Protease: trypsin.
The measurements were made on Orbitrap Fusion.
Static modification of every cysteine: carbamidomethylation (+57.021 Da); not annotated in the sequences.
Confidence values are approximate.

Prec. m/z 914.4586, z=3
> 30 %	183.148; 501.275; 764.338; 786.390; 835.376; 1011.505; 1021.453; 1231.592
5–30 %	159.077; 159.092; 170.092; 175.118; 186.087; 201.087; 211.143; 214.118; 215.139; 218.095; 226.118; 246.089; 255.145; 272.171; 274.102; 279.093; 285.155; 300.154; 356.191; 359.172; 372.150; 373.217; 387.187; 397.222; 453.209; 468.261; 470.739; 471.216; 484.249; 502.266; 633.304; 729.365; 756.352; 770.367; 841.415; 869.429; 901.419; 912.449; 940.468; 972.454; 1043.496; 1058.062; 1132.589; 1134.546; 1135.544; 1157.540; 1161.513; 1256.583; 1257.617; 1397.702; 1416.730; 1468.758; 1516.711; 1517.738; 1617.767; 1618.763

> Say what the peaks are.
y1 at 175.118, y2 at 272.171, y3 at 373.217, y4 at 502.266, y5 at 633.304, y6 at 764.338, y7 at 835.376, y8 at 1021.453, y9 at 1134.546, y10 at 1231.592, y13 at 1516.711, y14 at 1617.767, b3 at 214.118, b4 at 285.155, b5 at 356.191, b6 at 471.216, b9 at 756.352, b10 at 869.429, b11 at 940.468, b12 at 1011.505, b16 at 1397.702, y2-NH3 at 255.145, y4-H2O at 484.249, b6-H2O at 453.209, TG internal at 159.077, LP-CO internal at 183.148, GGA internal at 186.087, LP internal at 211.143, IT internal at 215.139, TGD internal at 274.102, DAL internal at 300.154, ITGD internal at 387.187, PIW internal at 397.222, PIWA internal at 468.261, imm W at 159.092, y9 13C at 1135.544, y14 13C at 1618.763

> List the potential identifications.
VGGAADVDALAAITGDLPIWAMMETPR (99%)